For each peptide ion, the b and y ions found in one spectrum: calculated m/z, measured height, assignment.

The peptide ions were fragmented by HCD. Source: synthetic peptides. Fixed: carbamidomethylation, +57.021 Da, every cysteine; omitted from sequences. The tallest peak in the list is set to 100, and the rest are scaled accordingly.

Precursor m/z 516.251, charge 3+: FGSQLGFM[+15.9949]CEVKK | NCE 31
147.113, int 36.0 y1
205.097, int 56.0 b2
275.208, int 25.0 y2
292.129, int 10.0 b3
374.276, int 12.0 y3
405.696, int 14.0 y6²⁺
420.188, int 11.0 b4
479.230, int 16.0 y7²⁺
503.319, int 6.0 y4
507.741, int 47.0 y8²⁺
533.272, int 5.0 b5
564.283, int 55.0 y9²⁺
590.293, int 5.0 b6
628.312, int 10.0 y10²⁺
663.349, int 31.0 y5
671.828, int 38.0 y11²⁺
700.339, int 100.0 y12²⁺
737.362, int 4.0 b7
810.385, int 25.0 y6
957.453, int 18.0 y7
1014.475, int 69.0 y8
1127.559, int 26.0 y9

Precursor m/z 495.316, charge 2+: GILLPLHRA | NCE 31
171.113, int 15.0 b2
246.156, int 2.0 y2
284.197, int 38.0 b3
297.180, int 22.0 y5²⁺
353.722, int 5.0 y6²⁺
383.215, int 6.0 y3
397.281, int 2.0 b4
410.264, int 2.0 y7²⁺
496.299, int 4.0 y4
593.352, int 100.0 y5
706.436, int 17.0 y6
819.520, int 13.0 y7

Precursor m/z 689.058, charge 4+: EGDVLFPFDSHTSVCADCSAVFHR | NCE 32
175.119, int 39.0 y1
187.071, int 11.0 b2
279.661, int 7.0 y4²⁺
302.098, int 46.0 b3
312.178, int 19.0 y2
358.696, int 8.0 y6²⁺
401.167, int 19.0 b4
438.711, int 22.0 y7²⁺
459.246, int 61.0 y3
514.251, int 13.0 b5
531.743, int 9.0 y9²⁺
558.315, int 46.0 y4
611.758, int 17.0 y10²⁺
629.352, int 47.0 y5
661.292, int 15.0 y11²⁺
698.304, int 100.0 y18³⁺
704.808, int 5.0 y12²⁺
716.384, int 54.0 y6
747.326, int 24.0 y19³⁺
755.332, int 14.0 y13²⁺
823.862, int 8.0 y14²⁺
867.378, int 17.0 y15²⁺
876.414, int 40.0 y7
924.891, int 14.0 y16²⁺
991.441, int 33.0 y8
998.425, int 18.0 y17²⁺
1046.952, int 52.0 y18²⁺
1062.479, int 24.0 y9
1120.486, int 11.0 y19²⁺
1222.509, int 23.0 y10
1321.578, int 4.0 y11
1408.610, int 8.0 y12
1509.657, int 6.0 y13

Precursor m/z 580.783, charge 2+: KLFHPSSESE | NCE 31
148.060, int 49.0 y1
235.092, int 70.0 y2
389.255, int 10.0 b3
463.740, int 14.0 b8²⁺
507.256, int 23.0 b9²⁺
526.314, int 100.0 b4
635.252, int 65.0 y6
710.398, int 10.0 b6
919.379, int 16.0 y8
926.473, int 36.0 b8
1013.505, int 13.0 b9
1032.463, int 16.0 y9

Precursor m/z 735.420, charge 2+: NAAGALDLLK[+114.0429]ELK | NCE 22
147.113, int 25.0 y1
186.087, int 51.0 b2
257.124, int 40.0 b3
260.197, int 15.0 y2
314.146, int 21.0 b4
385.183, int 40.0 b5
389.239, int 29.0 y3
498.267, int 21.0 b6
541.304, int 1.0 b10²⁺
543.332, int 1.0 y8²⁺
578.850, int 2.0 y9²⁺
605.825, int 13.0 b11²⁺
607.361, int 13.0 y10²⁺
613.294, int 13.0 b7
631.377, int 38.0 y4
642.880, int 100.0 y11²⁺
662.367, int 12.0 b12²⁺
678.398, int 37.0 y12²⁺
744.461, int 23.0 y5
839.462, int 17.0 b9
857.545, int 19.0 y6
972.572, int 54.0 y7
1081.600, int 21.0 b10
1085.656, int 49.0 y8
1156.694, int 17.0 y9
1210.643, int 19.0 b11
1213.715, int 69.0 y10
1284.752, int 22.0 y11
1323.727, int 20.0 b12

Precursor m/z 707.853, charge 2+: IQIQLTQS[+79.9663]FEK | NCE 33
147.113, int 15.0 y1
242.150, int 100.0 b2
355.234, int 14.0 b3
423.224, int 9.0 y3
590.222, int 4.0 y4
819.328, int 13.0 y6
932.412, int 11.0 y7
1173.555, int 17.0 y9

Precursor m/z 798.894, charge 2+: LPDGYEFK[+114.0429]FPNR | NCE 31
175.119, int 6.0 y1
211.144, int 6.0 b2
289.162, int 1.0 y2
326.171, int 7.0 b3
383.193, int 4.0 b4
386.215, int 35.0 y3
533.283, int 33.0 y4
546.256, int 4.0 b5
636.312, int 4.0 y9²⁺
675.298, int 6.0 b6
693.826, int 4.0 y10²⁺
742.352, int 100.0 y11²⁺
775.421, int 24.0 y5
822.367, int 2.0 b7
922.489, int 38.0 y6
1051.532, int 39.0 y7
1064.505, int 6.0 b8
1211.573, int 4.0 b9
1214.595, int 10.0 y8
1271.617, int 21.0 y9
1386.644, int 25.0 y10
1483.696, int 5.0 y11

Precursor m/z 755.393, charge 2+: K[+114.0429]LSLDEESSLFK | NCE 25
147.113, int 6.0 y1
294.181, int 9.0 y2
356.229, int 35.0 b2
407.265, int 2.0 y3
443.261, int 14.0 b3
494.297, int 3.0 y4
556.345, int 8.0 b4
581.329, int 6.0 y5
671.372, int 5.0 b5
710.372, int 5.0 y6
800.415, int 2.0 b6
839.415, int 8.0 y7
929.457, int 3.0 b7
954.441, int 18.0 y8
1016.490, int 2.0 b8
1067.526, int 17.0 y9
1103.521, int 3.0 b9
1154.558, int 100.0 y10
1216.606, int 6.0 b10
1267.642, int 10.0 y11
1363.674, int 4.0 b11

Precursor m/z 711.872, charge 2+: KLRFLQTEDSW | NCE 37
205.097, int 100.0 y1
292.129, int 50.9 y2
329.724, int 5.5 b5²⁺
393.753, int 9.1 b6²⁺
398.287, int 14.6 b3
444.277, int 3.6 b7²⁺
508.798, int 3.6 b8²⁺
545.356, int 9.1 b4
566.311, int 10.9 b9²⁺
658.440, int 25.5 b5
786.498, int 41.8 b6
887.546, int 7.3 b7
1016.589, int 23.6 b8
1131.616, int 56.3 b9